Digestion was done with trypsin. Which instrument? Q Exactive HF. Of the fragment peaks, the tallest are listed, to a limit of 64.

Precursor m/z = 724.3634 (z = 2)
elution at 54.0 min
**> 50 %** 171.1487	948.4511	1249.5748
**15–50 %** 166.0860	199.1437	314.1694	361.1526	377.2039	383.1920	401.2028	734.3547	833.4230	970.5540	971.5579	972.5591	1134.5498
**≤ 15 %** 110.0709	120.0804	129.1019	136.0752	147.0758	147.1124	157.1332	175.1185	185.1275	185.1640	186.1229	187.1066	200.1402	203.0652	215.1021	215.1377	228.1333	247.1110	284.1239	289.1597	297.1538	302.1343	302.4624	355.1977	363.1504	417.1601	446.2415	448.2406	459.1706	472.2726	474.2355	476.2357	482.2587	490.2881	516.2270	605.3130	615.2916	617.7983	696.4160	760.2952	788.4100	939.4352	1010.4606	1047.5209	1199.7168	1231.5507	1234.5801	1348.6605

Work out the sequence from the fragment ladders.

The 2+ precursor ion, m/z 724.3634, has neutral mass 1446.712 Da.

y series, C-terminal end first, starting from the mass of water plus a proton (19.018):
y1 147.1124: +128.0946 = K
y3 377.2039: +230.0915 = possibly E + T, or M + V (order not shown)
y4 490.2881: +113.0842 = L/I
y5 605.3130: +115.0249 = D
y6 734.3547: +129.0417 = E
y7 833.4230: +99.0683 = V
y8 948.4511: +115.0281 = D
y9 1047.5209: +99.0698 = V
y10 1134.5498: +87.0289 = S
y11 1249.5748: +115.0250 = D
The last y ion falls 198.14 short of MH+, which corresponds to perhaps V + V

The b ions, taken from the N-terminus, build up from a proton (1.007):
b2 199.1437: +198.1364 = perhaps V + V
b3 314.1694: +115.0257 = D
b4 401.2028: +87.0334 = S
b6 615.2916: +214.0888 = possibly D + V (order not shown)

What the steps support is [198.1364]DSVDVEDL[230.0915]K; they leave the rest open. Any L could be I.

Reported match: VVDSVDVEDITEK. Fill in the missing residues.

Gap 198.1364 -> VV (198.137)
Gap 230.0915 -> TE (230.090)
Calculated mass 1446.709 Da; observed 1446.712 Da.

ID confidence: 0.99
Fragment matches: 129.1019 -> y1-H2O; 147.1124 -> y1; 171.1487 -> a2; 187.1066 -> internal-SV; 199.1437 -> b2; 203.0652 -> internal-DS; 215.1021 -> internal-VD; 215.1377 -> internal-IT; 284.1239 -> internal-VDS-H2O; 302.1343 -> internal-VDS; 314.1694 -> b3; 377.2039 -> y3; 383.1920 -> b4-H2O; 401.2028 -> b4; 417.1601 -> internal-DSVD; 459.1706 -> internal-DVED; 472.2726 -> y4-H2O; 482.2587 -> b5-H2O; 490.2881 -> y4; 605.3130 -> y5; 615.2916 -> b6; 734.3547 -> y6; 833.4230 -> y7; 948.4511 -> y8; 1047.5209 -> y9; 1134.5498 -> y10; 1249.5748 -> y11